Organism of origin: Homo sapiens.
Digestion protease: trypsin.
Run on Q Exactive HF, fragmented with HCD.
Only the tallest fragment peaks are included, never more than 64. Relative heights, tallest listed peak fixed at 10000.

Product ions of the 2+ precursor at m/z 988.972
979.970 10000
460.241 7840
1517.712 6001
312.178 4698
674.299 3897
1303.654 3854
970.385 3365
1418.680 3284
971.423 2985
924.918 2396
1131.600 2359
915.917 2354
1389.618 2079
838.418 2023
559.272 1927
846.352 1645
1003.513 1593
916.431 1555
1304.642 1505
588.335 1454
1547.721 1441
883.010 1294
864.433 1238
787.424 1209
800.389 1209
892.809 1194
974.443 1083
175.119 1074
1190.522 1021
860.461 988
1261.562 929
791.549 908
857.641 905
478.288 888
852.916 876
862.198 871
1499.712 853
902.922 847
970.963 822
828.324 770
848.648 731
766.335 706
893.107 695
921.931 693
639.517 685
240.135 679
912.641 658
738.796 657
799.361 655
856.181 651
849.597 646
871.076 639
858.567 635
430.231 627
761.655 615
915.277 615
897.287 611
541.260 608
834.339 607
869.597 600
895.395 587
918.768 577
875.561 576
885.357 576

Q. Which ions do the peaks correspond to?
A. 460.241 -> y4; 588.335 -> y5; 787.424 -> y7; 1003.513 -> y9; 1131.600 -> y10; 1303.654 -> y12; 1418.680 -> y13; 1547.721 -> y14; 838.418 -> y15^2+; 902.922 -> y16^2+; 430.231 -> b4; 559.272 -> b5; 674.299 -> b6; 846.352 -> b8; 974.443 -> b9; 1190.522 -> b11; 1261.562 -> b12; 1389.618 -> b13; 1517.712 -> b14; 915.917 -> b17^2+; 541.260 -> b5-18; 1499.712 -> b14-18; 979.970 -> precursor-18^2+

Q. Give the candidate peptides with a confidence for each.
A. ATEKEN(+0.98)GDKSEAQKPSEK
Assignment confidence: confident, 99%
Next best: none

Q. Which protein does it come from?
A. Hypoxia up-regulated protein 1 (HYOU1, Q9Y4L1), residues 652 to 669.